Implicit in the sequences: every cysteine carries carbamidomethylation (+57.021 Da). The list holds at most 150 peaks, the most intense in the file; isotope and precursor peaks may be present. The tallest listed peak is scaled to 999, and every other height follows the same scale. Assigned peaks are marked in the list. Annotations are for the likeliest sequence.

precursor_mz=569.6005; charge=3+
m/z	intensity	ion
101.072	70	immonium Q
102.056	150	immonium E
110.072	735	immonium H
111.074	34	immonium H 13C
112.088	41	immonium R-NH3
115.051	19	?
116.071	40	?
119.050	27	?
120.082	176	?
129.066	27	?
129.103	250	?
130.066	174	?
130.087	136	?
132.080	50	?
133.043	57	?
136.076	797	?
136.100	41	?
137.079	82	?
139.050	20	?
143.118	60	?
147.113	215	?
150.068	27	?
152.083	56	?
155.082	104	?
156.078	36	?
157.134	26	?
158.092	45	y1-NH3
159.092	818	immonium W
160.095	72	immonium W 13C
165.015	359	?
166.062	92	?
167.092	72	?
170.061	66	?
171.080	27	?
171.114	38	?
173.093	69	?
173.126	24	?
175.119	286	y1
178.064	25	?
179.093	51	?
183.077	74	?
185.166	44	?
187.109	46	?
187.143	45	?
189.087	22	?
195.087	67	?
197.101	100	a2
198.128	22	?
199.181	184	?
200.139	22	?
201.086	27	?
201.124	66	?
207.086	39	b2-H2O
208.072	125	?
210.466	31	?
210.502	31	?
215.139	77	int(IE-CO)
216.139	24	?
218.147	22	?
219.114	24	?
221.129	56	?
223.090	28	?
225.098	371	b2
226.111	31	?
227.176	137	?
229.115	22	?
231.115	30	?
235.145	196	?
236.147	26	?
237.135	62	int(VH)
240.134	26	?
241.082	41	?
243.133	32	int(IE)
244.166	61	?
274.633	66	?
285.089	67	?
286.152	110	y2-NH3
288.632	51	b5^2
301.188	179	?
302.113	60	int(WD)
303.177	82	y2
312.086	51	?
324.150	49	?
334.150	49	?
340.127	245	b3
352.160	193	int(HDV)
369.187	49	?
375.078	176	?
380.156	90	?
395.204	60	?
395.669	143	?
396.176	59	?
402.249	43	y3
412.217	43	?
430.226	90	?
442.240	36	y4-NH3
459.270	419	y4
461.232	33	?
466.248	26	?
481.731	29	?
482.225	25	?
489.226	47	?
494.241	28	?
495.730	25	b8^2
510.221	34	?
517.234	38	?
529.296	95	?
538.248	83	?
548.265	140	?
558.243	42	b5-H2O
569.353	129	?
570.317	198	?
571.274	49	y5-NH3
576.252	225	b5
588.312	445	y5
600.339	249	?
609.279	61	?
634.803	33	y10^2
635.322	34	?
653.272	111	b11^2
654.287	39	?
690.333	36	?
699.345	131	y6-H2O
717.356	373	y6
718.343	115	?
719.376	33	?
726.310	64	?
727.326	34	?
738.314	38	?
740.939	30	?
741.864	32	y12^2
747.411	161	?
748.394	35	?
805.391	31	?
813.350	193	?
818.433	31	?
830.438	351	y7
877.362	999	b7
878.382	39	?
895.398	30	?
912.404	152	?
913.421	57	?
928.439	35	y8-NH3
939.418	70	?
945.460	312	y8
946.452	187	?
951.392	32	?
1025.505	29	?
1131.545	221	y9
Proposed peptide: SHDVHWDIEEGVQR
Estimated confidence: almost certain
Mods: none
Chemical formula: C73H107N23O25
Precursor mass error: -0.7 ppm
Share of listed intensity explained: 47%
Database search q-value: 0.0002
Protein match: GPI-anchor transamidase component PIGS (Pigs, Q5XI31)
Position in protein: 240-253
Protein's organism: Rattus norvegicus
Precursor neutral mass: 1705.780 Da

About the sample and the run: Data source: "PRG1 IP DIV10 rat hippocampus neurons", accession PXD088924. Source organism: Rattus norvegicus. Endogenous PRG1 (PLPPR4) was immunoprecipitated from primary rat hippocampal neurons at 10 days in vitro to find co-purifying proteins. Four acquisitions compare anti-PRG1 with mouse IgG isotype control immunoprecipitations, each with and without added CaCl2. Enzymatic digestion was performed using trypsin. Instrument for these spectra: Q Exactive HF-X. The software merged each recognised isotope cluster into one peak at charge 1.